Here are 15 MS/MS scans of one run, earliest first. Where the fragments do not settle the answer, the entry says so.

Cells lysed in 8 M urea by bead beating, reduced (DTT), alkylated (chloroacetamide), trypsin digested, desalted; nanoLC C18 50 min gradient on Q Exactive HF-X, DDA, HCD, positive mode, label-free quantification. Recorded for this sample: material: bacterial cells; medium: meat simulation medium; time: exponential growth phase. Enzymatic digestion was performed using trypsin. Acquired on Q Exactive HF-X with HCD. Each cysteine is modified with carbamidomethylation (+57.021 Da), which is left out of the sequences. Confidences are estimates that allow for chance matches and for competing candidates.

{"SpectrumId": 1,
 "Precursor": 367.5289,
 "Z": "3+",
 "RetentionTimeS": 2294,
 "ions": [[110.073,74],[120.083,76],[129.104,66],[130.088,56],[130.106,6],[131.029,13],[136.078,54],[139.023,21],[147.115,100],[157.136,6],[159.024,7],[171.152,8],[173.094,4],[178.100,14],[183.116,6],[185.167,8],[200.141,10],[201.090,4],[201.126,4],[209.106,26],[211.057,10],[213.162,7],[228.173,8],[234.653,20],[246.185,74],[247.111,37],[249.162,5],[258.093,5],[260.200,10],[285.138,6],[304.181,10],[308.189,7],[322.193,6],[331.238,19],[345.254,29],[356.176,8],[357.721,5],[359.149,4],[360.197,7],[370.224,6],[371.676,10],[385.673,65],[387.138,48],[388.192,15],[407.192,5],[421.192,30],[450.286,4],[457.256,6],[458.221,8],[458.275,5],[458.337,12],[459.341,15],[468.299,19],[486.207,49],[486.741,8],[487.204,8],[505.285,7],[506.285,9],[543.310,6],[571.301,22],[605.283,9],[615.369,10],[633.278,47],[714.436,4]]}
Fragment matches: y(1) +K at 147.115 | y(2) +L at 260.200 | y(3) +A at 331.238 | y(4) +H at 468.299 | y(4)^2+ at 234.653 | y(5) +F at 615.369 | y(5)^2+ at 308.189 | y(6) +V at 714.436 | y(6)^2+ at 357.721 | b(4) at 387.138 | b(5) +V at 486.207 | b(6) +F at 633.278 | b(7)^2+ +H at 385.673 | b(8)^2+ +A at 421.192 | y(1)-18 at 129.104 | y(1)-17 at 130.088 | y(4)-18 at 450.286 | b(3)-18 at 258.093 | a(6) at 605.283 | internal HA at 209.106 | internal FH at 285.138 | internal HAL at 322.193 | internal FHA at 356.176 | immonium H at 110.073 | immonium F at 120.083 | y(1)-18 isotope at 130.106
Suggested sequence: M[Oxidation]GAE[Dehydrated]VFHALK - medium

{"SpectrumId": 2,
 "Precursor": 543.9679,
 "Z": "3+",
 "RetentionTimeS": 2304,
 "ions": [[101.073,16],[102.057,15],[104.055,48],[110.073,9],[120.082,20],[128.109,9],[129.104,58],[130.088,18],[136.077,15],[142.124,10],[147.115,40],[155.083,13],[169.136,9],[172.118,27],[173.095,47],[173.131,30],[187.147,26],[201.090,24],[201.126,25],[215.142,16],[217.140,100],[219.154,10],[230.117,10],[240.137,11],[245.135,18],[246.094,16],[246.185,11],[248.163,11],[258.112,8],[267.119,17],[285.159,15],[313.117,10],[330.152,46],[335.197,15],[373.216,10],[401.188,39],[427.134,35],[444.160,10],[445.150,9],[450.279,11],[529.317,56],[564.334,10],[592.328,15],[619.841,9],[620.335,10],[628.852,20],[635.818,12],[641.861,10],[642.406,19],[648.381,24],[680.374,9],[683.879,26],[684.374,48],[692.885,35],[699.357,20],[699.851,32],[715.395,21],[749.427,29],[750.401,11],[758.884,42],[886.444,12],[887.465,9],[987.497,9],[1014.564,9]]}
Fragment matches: y(1) +K at 147.115 | y(4) +PER at 529.317 | y(5) +L at 642.406 | y(7)^2+ +EK at 450.279 | y(8) +D at 1014.564 | y(9)^2+ +L at 564.334 | y(10)^2+ +E at 628.852 | y(11)^2+ +Q at 692.885 | y(12)^2+ +L at 749.427 | b(2) +ML at 245.135 | b(8) at 987.497 | y(1)-18 at 129.104 | y(1)-17 at 130.088 | y(10)-17^2+ at 620.335 | y(11)-18^2+ at 683.879 | y(11)-17^2+ at 684.374 | a(2) at 217.140 | immonium Q at 101.073 | immonium E at 102.057 | immonium M at 104.055
Suggested sequence: MLQELDEKLPERK isolated at M+1 - high
Elemental formula: C70H121N19O23S; Theoretical neutral mass: 1627.8603 Da; Backbone bonds with an ion: 9 of 12; Protein match: GNAT family N-acetyltransferase (RAK27_17445, A0AAW9JXU0); Location: 88-100

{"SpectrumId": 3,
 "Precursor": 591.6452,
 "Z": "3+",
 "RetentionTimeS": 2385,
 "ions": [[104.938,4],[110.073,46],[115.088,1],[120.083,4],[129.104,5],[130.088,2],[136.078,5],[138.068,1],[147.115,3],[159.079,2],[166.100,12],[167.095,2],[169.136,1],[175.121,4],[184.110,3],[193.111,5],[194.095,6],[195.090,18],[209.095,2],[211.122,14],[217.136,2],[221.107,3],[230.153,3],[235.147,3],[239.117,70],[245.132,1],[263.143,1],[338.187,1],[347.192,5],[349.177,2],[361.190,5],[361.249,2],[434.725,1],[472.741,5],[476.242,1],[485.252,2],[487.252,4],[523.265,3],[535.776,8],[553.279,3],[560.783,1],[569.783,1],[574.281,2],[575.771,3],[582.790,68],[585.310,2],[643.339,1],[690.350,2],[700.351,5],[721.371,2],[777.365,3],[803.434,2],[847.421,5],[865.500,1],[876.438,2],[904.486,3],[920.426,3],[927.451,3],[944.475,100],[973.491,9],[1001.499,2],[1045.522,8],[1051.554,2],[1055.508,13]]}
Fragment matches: y(1) +K at 147.115 | y(3) +SD at 349.177 | y(6) +NNL at 690.350 | y(7) +L at 803.434 | y(8) +T at 904.486 | y(9) +F at 1051.554 | y(11)^2+ +PH at 643.339 | b(2) +TG at 159.079 | b(7) at 721.371 | b(7)^2+ at 361.190 | b(8)^2+ +F at 434.725 | b(9)^2+ +T at 485.252 | y(1)-18 at 129.104 | y(1)-17 at 130.088 | b(9)-18^2+ at 476.242 | precursor-18^3+ at 585.310 | immonium H at 110.073 | immonium F at 120.083
Suggested sequence: TGEKAPHFTLNNLSDK isolated at M+1 - fairly high
Elemental formula: C77H122N22O26; Theoretical neutral mass: 1770.8901 Da; Backbone bonds with an ion: 8 of 15; Protein match: Thiol peroxidase (tpx, A0AAW9K8T2); Location: 19-34

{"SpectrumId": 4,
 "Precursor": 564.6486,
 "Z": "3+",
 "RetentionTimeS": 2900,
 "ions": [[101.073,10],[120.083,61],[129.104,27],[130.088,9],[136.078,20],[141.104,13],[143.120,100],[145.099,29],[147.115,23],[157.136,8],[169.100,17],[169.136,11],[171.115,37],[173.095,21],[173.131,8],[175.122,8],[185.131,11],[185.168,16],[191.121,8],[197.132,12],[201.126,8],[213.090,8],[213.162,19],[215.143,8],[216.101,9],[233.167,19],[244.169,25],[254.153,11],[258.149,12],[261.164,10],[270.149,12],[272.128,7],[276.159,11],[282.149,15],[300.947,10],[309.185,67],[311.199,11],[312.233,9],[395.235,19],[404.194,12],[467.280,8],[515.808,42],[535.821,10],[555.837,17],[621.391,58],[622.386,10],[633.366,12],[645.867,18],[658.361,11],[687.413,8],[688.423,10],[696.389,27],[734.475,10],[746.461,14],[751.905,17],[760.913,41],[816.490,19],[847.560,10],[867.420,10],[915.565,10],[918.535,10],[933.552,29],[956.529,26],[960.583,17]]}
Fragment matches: y(1) +K at 147.115 | y(2) +E at 276.159 | y(9)^2+ at 535.821 | y(11)^2+ +GY at 645.867 | y(12)^2+ +T at 696.389 | y(13)^2+ +E at 760.913 | b(2) +AV at 171.115 | y(1)-18 at 129.104 | y(1)-17 at 130.088 | y(2)-18 at 258.149 | y(13)-18^2+ at 751.905 | b(3)-18 at 282.149 | a(2) at 143.120 | immonium Y at 136.078
Suggested sequence: AVETGYDSIRLPIEK isolated at M+1 - fairly high
Elemental formula: C75H123N19O25; Theoretical neutral mass: 1689.8938 Da; Backbone bonds with an ion: 6 of 14; Protein match: Nitroreductase family protein (RAK27_07095, A0AAW9K3Z7); Location: 190-204

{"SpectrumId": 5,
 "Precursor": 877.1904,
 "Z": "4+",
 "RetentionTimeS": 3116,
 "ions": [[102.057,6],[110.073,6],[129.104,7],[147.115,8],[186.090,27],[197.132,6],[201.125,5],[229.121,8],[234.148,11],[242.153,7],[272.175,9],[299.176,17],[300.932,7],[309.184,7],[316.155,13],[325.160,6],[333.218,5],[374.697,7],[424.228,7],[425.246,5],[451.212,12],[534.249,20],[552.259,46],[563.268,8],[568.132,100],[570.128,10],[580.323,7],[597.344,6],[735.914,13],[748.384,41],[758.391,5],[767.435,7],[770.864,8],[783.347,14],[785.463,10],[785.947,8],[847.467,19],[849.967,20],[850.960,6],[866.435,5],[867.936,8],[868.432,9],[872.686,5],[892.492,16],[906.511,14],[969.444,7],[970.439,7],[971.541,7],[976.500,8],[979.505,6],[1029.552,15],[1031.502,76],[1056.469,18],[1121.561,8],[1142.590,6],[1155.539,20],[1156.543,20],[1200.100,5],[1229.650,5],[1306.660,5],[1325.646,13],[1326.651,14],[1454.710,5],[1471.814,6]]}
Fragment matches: y(1) +K at 147.115 | y(2) +S at 234.148 | y(3) +V at 333.218 | y(8) at 892.492 | y(9) +H at 1029.552 | y(14)^2+ at 735.914 | y(16)^2+ +EV at 849.967 | y(17)^2+ +I at 906.511 | y(21)^2+ at 1142.590 | y(22)^2+ +D at 1200.100 | b(5) at 451.212 | b(6) +T at 552.259 | b(7)^2+ +P at 325.160 | b(8) +V at 748.384 | b(8)^2+ at 374.697 | b(9)^2+ +V at 424.228 | b(10) +E at 976.500 | y(1)-18 at 129.104 | b(6)-18 at 534.249 | b(7)-18^2+ at 316.155 | internal GAL at 242.153 | internal PVVE at 425.246 | immonium E at 102.057 | immonium H at 110.073
Suggested sequence: HGNAATPVVEEDDNNEIEVGALTVHPDAYIVSK isolated at M+2 - fairly high
Elemental formula: C151H235N41O55; Theoretical neutral mass: 3502.6852 Da; Backbone bonds with an ion: 16 of 32; Protein match: Transcriptional regulatory protein WalR (yycF, A0AAW9JW43); Location: 119-151

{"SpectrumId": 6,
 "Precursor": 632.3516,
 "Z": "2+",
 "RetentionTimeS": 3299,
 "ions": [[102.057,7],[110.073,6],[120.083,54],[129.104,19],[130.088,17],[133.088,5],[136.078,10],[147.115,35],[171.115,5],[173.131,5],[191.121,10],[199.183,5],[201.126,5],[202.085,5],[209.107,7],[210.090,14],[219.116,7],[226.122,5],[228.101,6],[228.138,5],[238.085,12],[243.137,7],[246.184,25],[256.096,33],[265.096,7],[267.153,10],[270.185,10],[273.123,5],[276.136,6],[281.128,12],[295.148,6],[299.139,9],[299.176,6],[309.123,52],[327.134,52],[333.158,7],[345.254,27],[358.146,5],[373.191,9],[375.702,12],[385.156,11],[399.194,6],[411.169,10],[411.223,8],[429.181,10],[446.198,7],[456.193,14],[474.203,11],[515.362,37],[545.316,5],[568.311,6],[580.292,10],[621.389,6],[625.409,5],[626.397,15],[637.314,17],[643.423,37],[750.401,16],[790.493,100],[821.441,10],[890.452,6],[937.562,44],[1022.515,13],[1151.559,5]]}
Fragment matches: y(1) +K at 147.115 | y(2) +V at 246.184 | y(3) +V at 345.254 | y(5) +GI at 515.362 | y(6) +Q at 643.423 | y(7) +F at 790.493 | y(8) +F at 937.562 | b(3) +D[Dehydrated]GT at 256.096 | b(4) +A at 327.134 | b(5) +F at 474.203 | y(1)-18 at 129.104 | y(1)-17 at 130.088 | y(6)-17 at 626.397 | b(3)-18 at 238.085 | b(4)-18 at 309.123 | b(5)-18 at 456.193 | a(3) at 228.101 | a(4) at 299.139 | internal GI at 171.115 | internal AF-28 at 191.121 | internal AF at 219.116 | internal FF-28 at 267.153 | internal GIV at 270.185 | internal FQ at 276.136 | internal FF at 295.148 | internal QGI at 299.176 | internal FQG at 333.158 | immonium F at 120.083
Suggested sequence: D[Dehydrated]GTAFFQGIVVK - low; else DGT[Dehydrated]AFFQGIVVK - low
Localization is not certain.
Protein match: Asparagine--tRNA ligase (asnS, A0AAW9KA48); Location: 39-50

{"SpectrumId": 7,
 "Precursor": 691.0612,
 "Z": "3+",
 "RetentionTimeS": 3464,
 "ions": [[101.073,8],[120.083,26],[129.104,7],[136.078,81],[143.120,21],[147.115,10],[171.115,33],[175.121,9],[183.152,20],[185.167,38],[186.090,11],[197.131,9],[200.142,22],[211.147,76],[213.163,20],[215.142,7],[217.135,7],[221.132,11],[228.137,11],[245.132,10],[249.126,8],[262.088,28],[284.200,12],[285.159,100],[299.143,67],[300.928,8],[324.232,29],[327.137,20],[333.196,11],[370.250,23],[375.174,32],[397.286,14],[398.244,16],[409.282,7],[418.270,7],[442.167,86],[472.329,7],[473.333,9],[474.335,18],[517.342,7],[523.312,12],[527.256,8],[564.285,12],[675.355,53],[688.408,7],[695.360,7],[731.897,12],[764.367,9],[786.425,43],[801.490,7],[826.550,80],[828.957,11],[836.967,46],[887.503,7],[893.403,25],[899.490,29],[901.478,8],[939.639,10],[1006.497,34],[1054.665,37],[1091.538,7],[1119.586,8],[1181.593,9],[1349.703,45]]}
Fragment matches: y(1) +K at 147.115 | y(2) +W at 333.196 | y(6) at 786.425 | y(11) at 1349.703 | y(11)^2+ at 675.355 | y(12)^2+ +I at 731.897 | y(14)^2+ +PL at 836.967 | b(2) +VA at 171.115 | b(3) +N at 285.159 | b(4) +L at 398.244 | y(1)-18 at 129.104 | b(8)-17 at 801.490 | a(2) at 143.120 | a(4) at 370.250 | internal LPL at 324.232 | internal PESHI at 564.285 | immonium Q at 101.073
Suggested sequence: VANLPLIPESHIPDQLWK isolated at M+1 - high
Elemental formula: C97H152N24O26; Theoretical neutral mass: 2069.1310 Da; Backbone bonds with an ion: 8 of 17; Protein match: Putative pyruvate, phosphate dikinase regulatory protein (RAK27_04905, A0AAW9K6T9); Location: 172-189

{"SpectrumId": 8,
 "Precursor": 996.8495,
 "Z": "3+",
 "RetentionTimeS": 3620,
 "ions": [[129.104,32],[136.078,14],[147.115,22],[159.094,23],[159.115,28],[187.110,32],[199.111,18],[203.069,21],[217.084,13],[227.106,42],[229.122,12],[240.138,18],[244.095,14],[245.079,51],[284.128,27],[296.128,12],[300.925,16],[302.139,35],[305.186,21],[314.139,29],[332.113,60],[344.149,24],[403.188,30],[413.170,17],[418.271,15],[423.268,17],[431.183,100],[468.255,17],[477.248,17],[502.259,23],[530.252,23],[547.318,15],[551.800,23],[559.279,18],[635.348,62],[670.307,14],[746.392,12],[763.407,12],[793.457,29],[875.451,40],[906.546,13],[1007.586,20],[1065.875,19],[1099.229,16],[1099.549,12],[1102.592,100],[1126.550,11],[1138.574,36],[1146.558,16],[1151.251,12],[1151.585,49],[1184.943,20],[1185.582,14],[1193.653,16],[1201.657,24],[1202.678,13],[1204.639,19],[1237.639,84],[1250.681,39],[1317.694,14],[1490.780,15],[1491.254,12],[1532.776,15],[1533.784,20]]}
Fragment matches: y(1) +K at 147.115 | y(3) +SA at 305.186 | y(4) +I at 418.271 | y(5) +E at 547.318 | y(7) +FV at 793.457 | y(8) +I at 906.546 | y(9) +T at 1007.586 | y(11) +GE at 1193.653 | y(12) +G at 1250.681 | y(16)^2+ at 875.451 | b(10) at 1138.574 | b(11) +V at 1237.639 | y(1)-18 at 129.104 | b(14)-18 at 1532.776 | internal GGE at 244.095 | internal PES-18 at 296.128 | internal PES at 314.139 | immonium W at 159.094 | b(14)-18 isotope at 1533.784
Suggested sequence: VMQELTEHGLVPESWGGETIFVEISAK isolated at M+2 - fairly high
Elemental formula: C134H208N32O43S; Theoretical neutral mass: 2985.4794 Da; Backbone bonds with an ion: 11 of 26; Protein match: Translation initiation factor IF-2 (infB, A0AAW9JZQ6); Location: 447-473

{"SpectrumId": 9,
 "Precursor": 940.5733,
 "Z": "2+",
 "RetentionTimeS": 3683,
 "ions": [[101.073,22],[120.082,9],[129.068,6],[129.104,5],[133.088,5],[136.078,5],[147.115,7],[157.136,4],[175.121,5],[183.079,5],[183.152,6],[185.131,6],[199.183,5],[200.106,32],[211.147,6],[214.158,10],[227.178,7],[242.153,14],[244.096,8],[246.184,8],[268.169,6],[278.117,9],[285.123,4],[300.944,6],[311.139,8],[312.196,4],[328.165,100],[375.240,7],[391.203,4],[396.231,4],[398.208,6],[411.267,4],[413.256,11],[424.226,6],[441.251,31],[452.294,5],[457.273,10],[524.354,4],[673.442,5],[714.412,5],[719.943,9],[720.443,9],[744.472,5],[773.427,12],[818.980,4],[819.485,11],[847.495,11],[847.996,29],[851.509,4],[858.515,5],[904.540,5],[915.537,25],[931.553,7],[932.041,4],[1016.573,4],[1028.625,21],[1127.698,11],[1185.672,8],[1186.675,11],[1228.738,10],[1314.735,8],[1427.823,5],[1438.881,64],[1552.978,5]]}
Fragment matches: y(1) +K at 147.115 | y(2) +V at 246.184 | y(7) at 744.472 | y(8) +N at 858.515 | y(9) +G at 915.537 | y(10) +L at 1028.625 | y(11) +V at 1127.698 | y(12) +T at 1228.738 | y(14) +PL at 1438.881 | y(14)^2+ at 719.943 | y(17)^2+ +QQL at 904.540 | b(2) +AQ at 200.106 | b(3) +Q at 328.165 | b(4) +L at 441.251 | b(8) at 851.509 | y(1)-18 at 129.104 | b(2)-17 at 183.079 | b(3)-17 at 311.139 | b(4)-17 at 424.226 | a(4) at 413.256 | precursor-17^2+ at 931.553 | internal LP-28 at 183.152 | internal LI-28 at 199.183 | internal LP at 211.147 | internal QL-28 at 214.158 | internal LI at 227.178 | internal QL at 242.153 | internal PLT at 312.196 | internal PLTV at 411.267 | internal QLPL at 452.294 | internal PLTVL at 524.354 | immonium Q at 101.073 | y(14)^2+ isotope at 720.443
Suggested sequence: AQQLPLTVLGNASNLIVK isolated at M+1 - high
Elemental formula: C84H147N23O25; Theoretical neutral mass: 1878.0938 Da; Backbone bonds with an ion: 12 of 17; Protein match: UDP-N-acetylenolpyruvoylglucosamine reductase (murB, A0AAW9K6B5); Location: 54-71

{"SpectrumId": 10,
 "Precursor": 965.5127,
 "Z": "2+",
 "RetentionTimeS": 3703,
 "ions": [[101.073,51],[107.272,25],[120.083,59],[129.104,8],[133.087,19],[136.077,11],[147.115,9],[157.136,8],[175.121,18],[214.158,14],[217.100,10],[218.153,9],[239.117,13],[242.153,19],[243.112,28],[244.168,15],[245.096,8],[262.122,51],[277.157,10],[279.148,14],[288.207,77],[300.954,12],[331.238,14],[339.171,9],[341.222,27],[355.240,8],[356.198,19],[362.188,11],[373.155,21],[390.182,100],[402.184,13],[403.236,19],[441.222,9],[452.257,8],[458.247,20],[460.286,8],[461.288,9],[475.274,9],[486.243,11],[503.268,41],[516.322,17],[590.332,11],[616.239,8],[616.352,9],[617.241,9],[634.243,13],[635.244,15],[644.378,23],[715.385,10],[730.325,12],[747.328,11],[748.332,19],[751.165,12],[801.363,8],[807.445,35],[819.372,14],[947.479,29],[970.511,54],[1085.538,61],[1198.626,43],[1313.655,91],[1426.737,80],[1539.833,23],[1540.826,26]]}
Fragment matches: y(1) +R at 175.121 | y(2) +L at 288.207 | y(3) +D at 403.236 | y(4) +L at 516.322 | y(5) +Q at 644.378 | y(6) +Y at 807.445 | y(7) +Y at 970.511 | y(8) +D at 1085.538 | y(9) +L at 1198.626 | y(10) +D at 1313.655 | y(11) +L at 1426.737 | y(12) +L at 1539.833 | b(2) +FN at 262.122 | b(3) +Q at 390.182 | b(4) +L at 503.268 | b(5) +L at 616.352 | b(2)-17 at 245.096 | b(3)-17 at 373.155 | b(4)-17 at 486.243 | a(3) at 362.188 | a(4) at 475.274 | internal QL-28 at 214.158 | internal QL at 242.153 | internal NQ at 243.112 | internal QLL at 355.240 | internal NQL at 356.198 | immonium Q at 101.073 | immonium F at 120.083 | immonium Y at 136.077 | y(12) isotope at 1540.826
Suggested sequence: FNQLLDLDYYQLDLR isolated at M+1 - high
Elemental formula: C89H133N21O27; Theoretical neutral mass: 1927.9680 Da; Backbone bonds with an ion: 13 of 14; Protein match: N-acetyltransferase family protein (RAK27_14230, A0AAW9JSM4); Location: 148-162

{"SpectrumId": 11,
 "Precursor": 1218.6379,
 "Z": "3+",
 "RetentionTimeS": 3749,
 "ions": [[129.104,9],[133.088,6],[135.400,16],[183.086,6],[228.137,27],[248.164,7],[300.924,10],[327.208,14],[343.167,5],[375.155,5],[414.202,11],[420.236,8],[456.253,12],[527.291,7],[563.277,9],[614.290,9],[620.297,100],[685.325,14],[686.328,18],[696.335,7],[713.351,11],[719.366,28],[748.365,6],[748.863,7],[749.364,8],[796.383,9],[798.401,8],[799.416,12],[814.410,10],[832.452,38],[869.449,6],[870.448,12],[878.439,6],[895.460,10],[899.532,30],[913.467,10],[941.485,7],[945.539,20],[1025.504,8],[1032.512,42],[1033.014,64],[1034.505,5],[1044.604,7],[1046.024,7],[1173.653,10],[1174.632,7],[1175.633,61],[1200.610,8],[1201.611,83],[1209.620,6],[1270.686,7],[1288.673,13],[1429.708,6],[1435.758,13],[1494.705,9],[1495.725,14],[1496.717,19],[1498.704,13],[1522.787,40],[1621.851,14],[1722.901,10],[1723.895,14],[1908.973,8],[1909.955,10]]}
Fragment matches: y(2) +TK at 248.164 | y(5) +GEE at 563.277 | y(6) +G at 620.297 | y(7) +V at 719.366 | y(8) +L at 832.452 | y(9) +I at 945.539 | y(10) +V at 1044.604 | y(11) +E at 1173.653 | y(12) +D at 1288.673 | y(13) +F at 1435.758 | y(14) +S at 1522.787 | y(15) +V at 1621.851 | y(16) +T at 1722.901 | y(18) +GE at 1908.973 | y(1)-18 at 129.104 | y(20)-18^2+ at 1046.024 | y(23)-18^2+ at 1209.620 | internal LVGG at 327.208 | internal VGGE at 343.167 | internal EVGQ at 414.202 | y(16) isotope at 1723.895
Suggested sequence: VEVGQAIYVEKLN[Deamidated]VEAGETVSFDEVILVGGEETK isolated at M+2 - low; else VEVGQ[Deamidated]AIYVEKLNVEAGETVSFDEVILVGGEETK isolated at M+2 - very low; else VEVGQAIYVEKLNVEAGETVSFDEVILVGGEETK isolated at M+3 - very low
The extra dalton could be deamidation or an isotope peak.

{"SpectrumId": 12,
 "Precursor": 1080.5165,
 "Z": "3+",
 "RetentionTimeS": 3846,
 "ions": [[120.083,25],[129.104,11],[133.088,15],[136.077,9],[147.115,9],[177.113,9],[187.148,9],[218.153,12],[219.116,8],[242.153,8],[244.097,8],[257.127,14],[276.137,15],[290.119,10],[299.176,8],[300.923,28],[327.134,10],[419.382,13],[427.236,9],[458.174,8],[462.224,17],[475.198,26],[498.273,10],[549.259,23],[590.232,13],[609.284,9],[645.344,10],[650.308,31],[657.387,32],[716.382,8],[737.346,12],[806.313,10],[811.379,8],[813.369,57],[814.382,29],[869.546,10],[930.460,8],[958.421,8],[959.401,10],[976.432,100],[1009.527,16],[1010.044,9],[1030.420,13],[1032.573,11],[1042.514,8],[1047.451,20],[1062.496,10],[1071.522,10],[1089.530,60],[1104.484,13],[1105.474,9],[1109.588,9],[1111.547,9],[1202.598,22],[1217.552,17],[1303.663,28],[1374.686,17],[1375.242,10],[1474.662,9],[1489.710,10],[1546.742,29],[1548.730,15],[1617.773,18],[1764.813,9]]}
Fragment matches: y(1) +K at 147.115 | y(2) +A at 218.153 | y(4) +DE at 462.224 | y(5) +S at 549.259 | y(6) +T at 650.308 | y(7) +Y at 813.369 | y(8) +Y at 976.432 | y(9) +L at 1089.530 | y(10) +L at 1202.598 | y(11) +T at 1303.663 | y(12) +A at 1374.686 | y(13) +D at 1489.710 | y(14) +G at 1546.742 | y(15) +A at 1617.773 | y(16) +F at 1764.813 | b(3) +AAM[Oxidation] at 290.119 | b(5) +NA at 475.198 | b(6) +D at 590.232 | b(8) +TD at 806.313 | b(11) +GLA at 1047.451 | b(12) +G at 1104.484 | b(13) +L at 1217.552 | y(1)-18 at 129.104 | y(8)-18 at 958.421 | y(8)-17 at 959.401 | y(9)-18 at 1071.522 | b(5)-17 at 458.174 | b(11)-17 at 1030.420 | internal FA at 219.116 | internal LQ at 242.153 | internal AGD at 244.097 | internal QQ at 257.127 | internal QF at 276.137 | internal GLQ at 299.176 | internal YY at 327.134 | internal GLQQ at 427.236 | immonium F at 120.083 | immonium Y at 136.077
Suggested sequence: AAM[Oxidation]NADTDGLAGLQQFAGDATLLYYTSDEAK isolated at M+2 - medium; else AAM[Oxidation]NADTDGLAGLQQ[Deamidated]FAGDATLLYYTSDEAK isolated at M+1 - very low; else AAM[Oxidation]NADTDGLAGLQ[Deamidated]QFAGDATLLYYTSDEAK isolated at M+1 - very low
The extra dalton could be deamidation or an isotope peak.
Protein match: 1,4-dihydroxy-2-naphthoyl-CoA synthase (menB, A0AAW9K414); Location: 222-252

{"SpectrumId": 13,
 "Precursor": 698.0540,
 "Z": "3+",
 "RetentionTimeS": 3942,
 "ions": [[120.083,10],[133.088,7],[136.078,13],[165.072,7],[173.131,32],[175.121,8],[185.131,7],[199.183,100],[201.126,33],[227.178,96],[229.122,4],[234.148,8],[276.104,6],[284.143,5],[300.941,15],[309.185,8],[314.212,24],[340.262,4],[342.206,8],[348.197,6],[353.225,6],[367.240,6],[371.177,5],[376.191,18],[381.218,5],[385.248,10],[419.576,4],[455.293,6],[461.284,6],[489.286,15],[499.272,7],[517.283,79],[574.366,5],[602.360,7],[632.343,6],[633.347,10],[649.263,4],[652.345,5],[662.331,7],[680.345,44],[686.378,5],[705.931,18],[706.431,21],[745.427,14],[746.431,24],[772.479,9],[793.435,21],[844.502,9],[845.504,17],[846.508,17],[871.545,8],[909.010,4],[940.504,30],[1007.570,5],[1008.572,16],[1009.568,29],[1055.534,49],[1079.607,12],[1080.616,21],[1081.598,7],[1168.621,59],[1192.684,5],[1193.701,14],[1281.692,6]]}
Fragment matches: y(1) +R at 175.121 | y(6) at 772.479 | y(7) +V at 871.545 | y(12)^2+ at 705.931 | b(2) +M[Oxidation]Q at 276.104 | immonium Y at 136.078 | y(12)^2+ isotope at 706.431
Suggested sequence: M[Oxidation]QEYLPVTELVQEVLKR isolated at M+1 - low

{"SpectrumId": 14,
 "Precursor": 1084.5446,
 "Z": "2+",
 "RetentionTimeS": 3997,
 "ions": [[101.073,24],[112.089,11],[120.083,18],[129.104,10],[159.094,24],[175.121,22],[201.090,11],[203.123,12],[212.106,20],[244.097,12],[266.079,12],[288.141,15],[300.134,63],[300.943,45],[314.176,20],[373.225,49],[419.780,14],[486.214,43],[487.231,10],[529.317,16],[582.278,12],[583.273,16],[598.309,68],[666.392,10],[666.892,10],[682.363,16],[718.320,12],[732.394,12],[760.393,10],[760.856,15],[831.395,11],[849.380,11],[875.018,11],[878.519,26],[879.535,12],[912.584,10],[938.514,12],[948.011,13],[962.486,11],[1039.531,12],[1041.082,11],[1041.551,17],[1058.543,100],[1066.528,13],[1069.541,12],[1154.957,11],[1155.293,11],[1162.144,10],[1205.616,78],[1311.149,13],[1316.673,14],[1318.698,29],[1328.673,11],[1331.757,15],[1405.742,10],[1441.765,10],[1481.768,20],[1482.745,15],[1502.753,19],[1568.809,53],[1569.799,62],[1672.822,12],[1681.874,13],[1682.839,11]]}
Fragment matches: y(1) +R at 175.121 | y(4) +PYY at 598.309 | y(8) at 1058.543 | y(9) +F at 1205.616 | y(10) +L at 1318.698 | y(11) +Y at 1481.768 | y(12) +S at 1568.809 | y(13) +I at 1681.874 | b(3) +NGQ at 300.134 | b(4) +W at 486.214 | b(8) at 962.486 | b(13) at 1569.799 | b(5)-17 at 582.278 | b(7)-18 at 831.395 | immonium Q at 101.073 | immonium R-17 at 112.089 | immonium F at 120.083 | immonium W at 159.094
Suggested sequence: NGQWISYLFPYSIPYYR isolated at M+1 - fairly high
Elemental formula: C107H143N23O26; Theoretical neutral mass: 2166.0575 Da; Backbone bonds with an ion: 9 of 16; Protein match: GNAT family N-acetyltransferase (RAK27_10150, A0AAW9JU23); Location: 122-138

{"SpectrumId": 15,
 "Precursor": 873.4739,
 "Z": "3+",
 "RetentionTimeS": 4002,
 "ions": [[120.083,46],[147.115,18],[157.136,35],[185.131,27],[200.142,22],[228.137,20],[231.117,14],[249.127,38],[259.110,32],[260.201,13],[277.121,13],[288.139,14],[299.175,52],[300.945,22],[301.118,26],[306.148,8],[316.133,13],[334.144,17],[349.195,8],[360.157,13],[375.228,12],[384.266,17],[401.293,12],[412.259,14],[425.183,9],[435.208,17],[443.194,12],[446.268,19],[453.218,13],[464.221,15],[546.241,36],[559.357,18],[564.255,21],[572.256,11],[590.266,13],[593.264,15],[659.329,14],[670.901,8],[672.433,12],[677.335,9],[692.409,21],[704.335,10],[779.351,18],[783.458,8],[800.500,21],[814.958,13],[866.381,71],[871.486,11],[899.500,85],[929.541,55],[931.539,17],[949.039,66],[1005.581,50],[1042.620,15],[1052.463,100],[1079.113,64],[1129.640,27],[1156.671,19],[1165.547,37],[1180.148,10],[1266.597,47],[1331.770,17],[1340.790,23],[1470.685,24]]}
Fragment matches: y(3) +IIR at 401.293 | y(11)^2+ at 692.409 | y(15)^2+ at 899.500 | y(16)^2+ +V at 949.039 | y(17)^2+ +I at 1005.581 | y(18)^2+ +F at 1079.113 | y(19)^2+ +T at 1129.640 | b(3) +SGN at 259.110 | b(4) +T at 360.157 | y(3)-17 at 384.266 | b(5)-18 at 443.194 | b(6)-18 at 590.266 | b(7)-17 at 704.335 | a(3) at 231.117 | internal NTTF at 464.221 | immonium F at 120.083
Suggested sequence: SGNTTFIVGIEDERIQEVLDIIR isolated at M+1 - fairly high
Elemental formula: C114H189N31O39; Theoretical neutral mass: 2616.3759 Da; Backbone bonds with an ion: 8 of 22; Protein match: Cyclic-di-AMP receptor (RAK27_12025, A0AAW9K7J5); Location: 39-61